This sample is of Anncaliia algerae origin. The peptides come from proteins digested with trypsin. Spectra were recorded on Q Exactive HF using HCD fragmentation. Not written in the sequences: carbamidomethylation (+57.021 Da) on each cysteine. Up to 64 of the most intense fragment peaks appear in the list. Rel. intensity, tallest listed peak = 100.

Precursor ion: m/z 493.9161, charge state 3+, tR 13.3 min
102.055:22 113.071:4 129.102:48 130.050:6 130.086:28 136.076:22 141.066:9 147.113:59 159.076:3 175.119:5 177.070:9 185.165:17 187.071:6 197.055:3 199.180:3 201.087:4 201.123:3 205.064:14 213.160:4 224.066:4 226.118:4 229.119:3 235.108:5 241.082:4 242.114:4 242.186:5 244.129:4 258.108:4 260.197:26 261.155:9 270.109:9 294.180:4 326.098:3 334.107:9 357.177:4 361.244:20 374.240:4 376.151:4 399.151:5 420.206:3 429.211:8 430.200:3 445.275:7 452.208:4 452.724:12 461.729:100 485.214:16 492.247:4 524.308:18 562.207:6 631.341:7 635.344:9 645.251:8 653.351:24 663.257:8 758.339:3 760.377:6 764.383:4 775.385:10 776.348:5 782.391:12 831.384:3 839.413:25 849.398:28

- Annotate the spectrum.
  102.055: imm(E), 129.102: y1-H2O, 130.086: y1-NH3, 136.076: imm(Y), 147.113: y1, 244.129: y2-NH3, 258.108: int(GEA), 261.155: y2, 374.240: y3, 445.275: y4, 492.247: b4, 631.341: y6, 760.377: y7, 831.384: b7-H2O, 849.398: b7

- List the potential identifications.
  * YKAEVEEGEALNK, 98%